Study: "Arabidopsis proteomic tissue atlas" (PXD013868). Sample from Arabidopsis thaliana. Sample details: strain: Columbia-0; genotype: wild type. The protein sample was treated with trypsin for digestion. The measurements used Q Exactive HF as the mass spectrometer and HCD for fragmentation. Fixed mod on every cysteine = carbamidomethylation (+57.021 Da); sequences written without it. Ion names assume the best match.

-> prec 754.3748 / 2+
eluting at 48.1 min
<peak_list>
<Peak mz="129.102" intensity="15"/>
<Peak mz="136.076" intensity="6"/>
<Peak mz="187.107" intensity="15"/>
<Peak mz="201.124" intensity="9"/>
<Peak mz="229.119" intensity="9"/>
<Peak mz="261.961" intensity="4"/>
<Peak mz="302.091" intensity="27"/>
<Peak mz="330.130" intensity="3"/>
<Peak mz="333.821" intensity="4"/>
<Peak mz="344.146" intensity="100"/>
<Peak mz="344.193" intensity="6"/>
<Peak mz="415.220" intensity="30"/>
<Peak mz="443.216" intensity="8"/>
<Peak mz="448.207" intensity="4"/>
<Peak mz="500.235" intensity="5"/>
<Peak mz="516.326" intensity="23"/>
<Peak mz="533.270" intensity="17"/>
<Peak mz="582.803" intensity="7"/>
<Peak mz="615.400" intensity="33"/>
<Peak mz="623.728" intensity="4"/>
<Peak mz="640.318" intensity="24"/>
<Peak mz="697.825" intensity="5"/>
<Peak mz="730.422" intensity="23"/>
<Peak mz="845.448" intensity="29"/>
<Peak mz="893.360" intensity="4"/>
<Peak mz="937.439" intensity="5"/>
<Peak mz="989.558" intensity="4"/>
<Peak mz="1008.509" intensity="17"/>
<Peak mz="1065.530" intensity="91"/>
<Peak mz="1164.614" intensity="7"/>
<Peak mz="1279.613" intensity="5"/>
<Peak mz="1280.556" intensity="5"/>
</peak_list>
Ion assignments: 344.15 (b3); 1065.53 (y10); 615.40 (y6); 415.22 (a4); 845.45 (y8); 640.32 (y12++); 730.42 (y7); 516.33 (y5); 533.27 (y10++); 1008.51 (y9); 129.10 (y1-H2O); 229.12 (b2); 201.12 (a2); 443.22 (b4); 582.80 (y11++); 1164.61 (y11); 136.08 (immonium Y); 1279.61 (y12); 697.83 (y13++); 500.24 (b5); 893.36 (b8); 330.13 (DDV internal)
First choice: LDDVGYDDVGGVRK
Confidence in the match: confident
Other contenders: nothing close
Precursor error: +2.4 ppm
Intensity explained: 86%
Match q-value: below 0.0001
Neutral mass: 1506.735 Da